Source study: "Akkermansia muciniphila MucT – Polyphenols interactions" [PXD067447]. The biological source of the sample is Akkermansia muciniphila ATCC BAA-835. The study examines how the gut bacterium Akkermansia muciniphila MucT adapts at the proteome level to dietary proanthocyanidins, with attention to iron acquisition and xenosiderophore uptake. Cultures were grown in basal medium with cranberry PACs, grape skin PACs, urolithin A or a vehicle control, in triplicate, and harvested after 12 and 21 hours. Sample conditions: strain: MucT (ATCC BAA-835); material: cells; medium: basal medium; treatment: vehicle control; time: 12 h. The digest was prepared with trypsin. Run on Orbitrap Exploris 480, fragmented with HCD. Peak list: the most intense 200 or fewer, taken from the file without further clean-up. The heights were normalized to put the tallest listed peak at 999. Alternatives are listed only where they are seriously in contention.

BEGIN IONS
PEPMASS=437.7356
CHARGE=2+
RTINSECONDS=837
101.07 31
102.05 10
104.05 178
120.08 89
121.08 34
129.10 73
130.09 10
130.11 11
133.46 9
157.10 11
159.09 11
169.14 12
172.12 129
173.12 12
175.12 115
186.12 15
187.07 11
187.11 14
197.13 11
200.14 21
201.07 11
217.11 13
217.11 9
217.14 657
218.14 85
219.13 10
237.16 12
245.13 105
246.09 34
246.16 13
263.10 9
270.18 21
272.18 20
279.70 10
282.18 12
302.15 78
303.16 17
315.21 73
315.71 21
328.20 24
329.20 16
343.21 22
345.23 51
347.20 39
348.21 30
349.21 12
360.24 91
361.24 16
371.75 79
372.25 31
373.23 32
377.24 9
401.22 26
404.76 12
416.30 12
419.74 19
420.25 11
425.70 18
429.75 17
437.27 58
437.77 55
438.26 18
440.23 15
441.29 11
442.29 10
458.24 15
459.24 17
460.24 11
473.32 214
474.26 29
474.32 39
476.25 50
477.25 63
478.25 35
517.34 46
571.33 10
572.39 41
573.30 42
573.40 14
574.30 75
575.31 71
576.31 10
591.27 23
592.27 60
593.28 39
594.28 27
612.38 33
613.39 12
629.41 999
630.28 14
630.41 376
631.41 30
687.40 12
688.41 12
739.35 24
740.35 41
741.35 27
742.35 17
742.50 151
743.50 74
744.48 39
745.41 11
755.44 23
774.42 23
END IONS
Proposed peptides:
1. EGLTEAVR 90%
Modifications: none
Calculated mass: 873.4556 Da
Mass error: +1.2 ppm
Matched intensity: 6%
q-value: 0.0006
Source protein: Biosynthetic arginine decarboxylase (speA, B2UM33)
Residues: 273-280
Observed mass: 873.457 Da
Stretches of unproven order: A6-V7
Matched peaks: 175.12 is y1 +R, 345.23 is y3 +AV, 474.26 is y4 +E, 575.31 is y5 +T, 745.41 is y7 +GL, 187.07 is b2 +EG, 328.20 is y3-NH3, 102.05 is a1, 576.31 is y5 M+1
Likely also present: MIGVIGKR (2+, m/z 437.27): 245.13 is b2, 302.15 is b3, 360.24 is y3, 401.22 is b4, 473.32 is y4, 572.39 is y5, 629.41 is y6, 742.50 is y7